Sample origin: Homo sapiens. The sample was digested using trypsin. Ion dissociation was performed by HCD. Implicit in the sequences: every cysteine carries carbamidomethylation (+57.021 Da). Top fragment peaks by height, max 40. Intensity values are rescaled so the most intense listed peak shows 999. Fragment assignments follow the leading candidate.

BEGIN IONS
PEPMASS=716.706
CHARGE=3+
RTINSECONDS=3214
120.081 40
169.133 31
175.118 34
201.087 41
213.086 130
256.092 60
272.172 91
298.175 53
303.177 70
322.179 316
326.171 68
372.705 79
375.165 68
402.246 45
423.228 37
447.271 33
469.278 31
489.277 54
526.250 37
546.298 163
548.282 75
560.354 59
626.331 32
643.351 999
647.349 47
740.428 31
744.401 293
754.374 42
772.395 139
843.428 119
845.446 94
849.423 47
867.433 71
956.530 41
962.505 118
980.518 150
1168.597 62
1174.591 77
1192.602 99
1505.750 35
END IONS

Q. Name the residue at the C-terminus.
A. R = arginine.

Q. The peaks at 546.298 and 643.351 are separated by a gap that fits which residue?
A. The gap comes to 97.053. The residue that fits is proline (P), residue mass 97.053.

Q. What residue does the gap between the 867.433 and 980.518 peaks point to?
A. A residue mass of 113.084, that of leucine or isoleucine (L/I), matches the observed gap of 113.085.

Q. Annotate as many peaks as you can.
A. 175.118 (y1), 303.177 (y3), 402.246 (y4), 489.277 (y5), 546.298 (y6), 643.351 (y7), 322.179 (y7 2+), 772.395 (y8), 843.428 (y9), 1168.597 (y12), 867.433 (b8), 980.518 (b9), 1192.602 (b11), 1505.750 (b14), 626.331 (y7-NH3), 256.092 (b3-H2O), 849.423 (b8-H2O), 962.505 (b9-H2O), 1174.591 (b11-H2O), 201.087 (internal-AE), 213.086 (internal-PD), 326.171 (internal-LPD), 447.271 (internal-PVHL), 526.250 (internal-PDIAE), 560.354 (internal-PVHLL), 120.081 (Imm-F)

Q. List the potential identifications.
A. [Acetyl]-SSGFPVHLLPDIAEPGSVAGR [0.99]

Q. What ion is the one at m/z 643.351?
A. The peak at m/z 643.351 comes from y7, that is, the last 7 residues (PGSVAGR), charge 1+.

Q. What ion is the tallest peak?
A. Assignment for m/z 643.351: y7, i.e. the last 7 residues (PGSVAGR), charge 1+.